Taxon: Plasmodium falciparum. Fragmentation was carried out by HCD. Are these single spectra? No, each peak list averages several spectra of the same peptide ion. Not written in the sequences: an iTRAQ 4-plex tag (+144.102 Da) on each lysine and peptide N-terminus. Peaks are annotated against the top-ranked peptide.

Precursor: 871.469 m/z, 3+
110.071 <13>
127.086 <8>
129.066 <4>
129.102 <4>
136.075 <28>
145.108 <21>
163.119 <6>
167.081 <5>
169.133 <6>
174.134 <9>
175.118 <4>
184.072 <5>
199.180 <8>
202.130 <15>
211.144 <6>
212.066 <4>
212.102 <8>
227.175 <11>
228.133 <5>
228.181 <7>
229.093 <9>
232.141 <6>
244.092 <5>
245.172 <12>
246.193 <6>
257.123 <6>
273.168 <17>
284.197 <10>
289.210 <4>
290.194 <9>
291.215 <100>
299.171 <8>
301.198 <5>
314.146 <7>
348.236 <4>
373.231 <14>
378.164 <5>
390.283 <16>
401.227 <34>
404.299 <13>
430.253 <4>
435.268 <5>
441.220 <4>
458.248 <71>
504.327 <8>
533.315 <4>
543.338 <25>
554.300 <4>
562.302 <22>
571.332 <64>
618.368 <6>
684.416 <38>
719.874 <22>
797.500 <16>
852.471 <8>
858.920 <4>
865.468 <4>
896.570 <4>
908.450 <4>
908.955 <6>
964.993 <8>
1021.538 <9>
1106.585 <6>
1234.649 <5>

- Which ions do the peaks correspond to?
  y1 +K (291.215), y2 +V (390.283), y3 +N (504.327), y4 +N (618.368), y6 +SF (852.471), y8(2+) +RD (562.302), y11(2+) +VTD (719.874), y13(2+) +YD (858.920), y14(2+) +V (908.450), y15(2+) +I (964.993), y16(2+) +I (1021.538), y18(2+) +GI (1106.585), b1 +G (202.130), b2 +A (273.168), b3 +Q (401.227), b4 +G (458.248), b5 +I (571.332), b6 +I (684.416), b7 +I (797.500), b8 +V (896.570), b4-NH3 (441.220), b5-NH3 (554.300), a1 (174.134), a2 (245.172), a3 (373.231), a4 (430.253), a5 (543.338), precursor-H2O(3+) (865.468), int. II-CO (199.180), int. II (227.175), int. NN (229.093), int. AQG (257.123), int. GII (284.197), int. QGI (299.171), int. VYD (378.164), imm Y (136.075), cleaved tag (145.108), y14(2+) M+1 (908.955)

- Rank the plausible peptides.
  GAQGIIIVYDVTDRDSFNNVK
How sure: near certain, 99%

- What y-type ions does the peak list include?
  y1, y2, y3, y4, y6, y8, y11, y13, y14, y15, y16 and y18.

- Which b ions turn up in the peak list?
  b1, b2, b3, b4, b5, b6, b7 and b8.

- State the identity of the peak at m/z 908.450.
  The signal at m/z 908.450 is annotated y14(2+): the last 14 residues (VYDVTDRDSFNNVK), charge 2+.